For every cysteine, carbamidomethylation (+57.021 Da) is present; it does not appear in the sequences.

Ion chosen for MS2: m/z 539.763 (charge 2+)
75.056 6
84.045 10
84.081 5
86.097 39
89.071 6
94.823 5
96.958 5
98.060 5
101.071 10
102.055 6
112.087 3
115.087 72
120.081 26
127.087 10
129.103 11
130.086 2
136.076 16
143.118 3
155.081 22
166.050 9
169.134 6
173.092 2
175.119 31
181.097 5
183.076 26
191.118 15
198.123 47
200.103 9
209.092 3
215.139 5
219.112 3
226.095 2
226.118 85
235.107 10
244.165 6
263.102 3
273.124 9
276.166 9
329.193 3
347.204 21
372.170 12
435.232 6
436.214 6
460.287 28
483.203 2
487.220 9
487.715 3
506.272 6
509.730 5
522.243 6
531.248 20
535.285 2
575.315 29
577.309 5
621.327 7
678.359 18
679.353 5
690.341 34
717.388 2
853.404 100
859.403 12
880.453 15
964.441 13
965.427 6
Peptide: (+26.02)-AQYDDIATR
Match confidence: fairly high
PTMs: an acetaldehyde adduct on the N-terminus
Matched intensity: 57%
Bond coverage: 8 of 8
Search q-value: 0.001
Labelled peaks:
75.056 6 ?
84.045 10 imm. Q-NH3
84.081 5 ?
86.097 39 imm. L/I
89.071 6 ?
94.823 5 ?
96.958 5 ?
98.060 5 b1
101.071 10 imm. Q
102.055 6 ?
112.087 3 imm. R-NH3
115.087 72 ?
120.081 26 ?
127.087 10 ?
129.103 11 ?
130.086 2 ?
136.076 16 imm. Y
143.118 3 ?
155.081 22 internal AT-H2O
166.050 9 ?
169.134 6 ?
173.092 2 internal AT
175.119 31 y1
181.097 5 ?
183.076 26 ?
191.118 15 ?
198.123 47 a2
200.103 9 ?
209.092 3 b2-NH3
215.139 5 ?
219.112 3 ?
226.095 2 ?
226.118 85 b2
235.107 10 ?
244.165 6 ?
263.102 3 ?
273.124 9 ?
276.166 9 y2
329.193 3 y3-H2O
347.204 21 y3
372.170 12 ?
435.232 6 ?
436.214 6 ?
460.287 28 y4
483.203 2 ?
487.220 9 ?
487.715 3 ?
506.272 6 ?
509.730 5 ?
522.243 6 ?
531.248 20 parent-NH3++
535.285 2 ?
575.315 29 y5
577.309 5 ?
621.327 7 ?
678.359 18 ?
679.353 5 ?
690.341 34 y6
717.388 2 ?
853.404 100 y7
859.403 12 ?
880.453 15 ?
964.441 13 y8-NH3
965.427 6 ?

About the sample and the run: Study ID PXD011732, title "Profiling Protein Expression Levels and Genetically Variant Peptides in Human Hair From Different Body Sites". organism=Homo sapiens. The protease used was trypsin. Mass spectrometer Q Exactive, fragmentation HCD.